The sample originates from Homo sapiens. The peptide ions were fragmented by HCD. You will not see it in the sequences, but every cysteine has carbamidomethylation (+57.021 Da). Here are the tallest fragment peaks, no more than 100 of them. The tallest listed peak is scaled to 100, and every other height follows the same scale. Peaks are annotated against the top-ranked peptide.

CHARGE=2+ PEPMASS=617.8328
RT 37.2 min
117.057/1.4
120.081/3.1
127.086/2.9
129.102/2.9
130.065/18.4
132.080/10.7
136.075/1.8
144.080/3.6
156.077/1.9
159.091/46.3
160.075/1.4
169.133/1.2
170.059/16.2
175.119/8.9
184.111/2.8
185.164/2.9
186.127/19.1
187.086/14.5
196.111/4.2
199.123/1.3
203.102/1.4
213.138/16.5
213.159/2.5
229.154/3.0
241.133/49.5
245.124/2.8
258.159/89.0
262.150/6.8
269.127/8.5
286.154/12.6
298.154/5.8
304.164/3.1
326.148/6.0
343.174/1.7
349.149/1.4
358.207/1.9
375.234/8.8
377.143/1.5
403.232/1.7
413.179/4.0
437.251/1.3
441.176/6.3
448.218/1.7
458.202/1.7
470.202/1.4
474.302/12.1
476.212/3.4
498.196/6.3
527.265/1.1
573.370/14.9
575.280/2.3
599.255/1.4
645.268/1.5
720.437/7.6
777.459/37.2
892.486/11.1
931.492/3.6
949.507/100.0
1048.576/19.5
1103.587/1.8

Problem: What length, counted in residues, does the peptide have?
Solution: Its length is 11 residues.

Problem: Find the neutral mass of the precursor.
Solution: Applying (m/z − 1.00728) × 2 yields 1233.651 Da.

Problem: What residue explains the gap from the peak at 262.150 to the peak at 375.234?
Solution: The difference is 113.084, which corresponds to leucine or isoleucine (L/I), residue mass 113.084.

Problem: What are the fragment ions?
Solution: 120.081 -> imm F; 159.091 -> imm W; 175.119 -> y1; 185.164 -> VI-28 internal; 213.159 -> VI internal; 245.124 -> y2-17; 258.159 -> a2; 262.150 -> y2; 286.154 -> b2; 304.164 -> GFV internal; 343.174 -> b3; 358.207 -> y3-17; 375.234 -> y3; 377.143 -> GDGF internal; 403.232 -> GFVV internal; 458.202 -> b4; 474.302 -> y4; 573.370 -> y5; 720.437 -> y6; 777.459 -> y7; 892.486 -> y8; 931.492 -> y9-18; 949.507 -> y9; 1048.576 -> y10

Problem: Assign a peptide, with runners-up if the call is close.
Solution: WVGDGFVVISR, 0.99

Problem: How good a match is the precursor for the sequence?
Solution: +0.4 ppm, based on a calculated m/z of 617.8326.

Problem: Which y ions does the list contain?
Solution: y1, y2, y3, y4, y5, y6, y7, y8, y9 and y10.

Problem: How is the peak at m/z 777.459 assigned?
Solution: Ion: y7. m/z: 777.459. Corresponds to the last 7 residues (GFVVISR), charge 1+.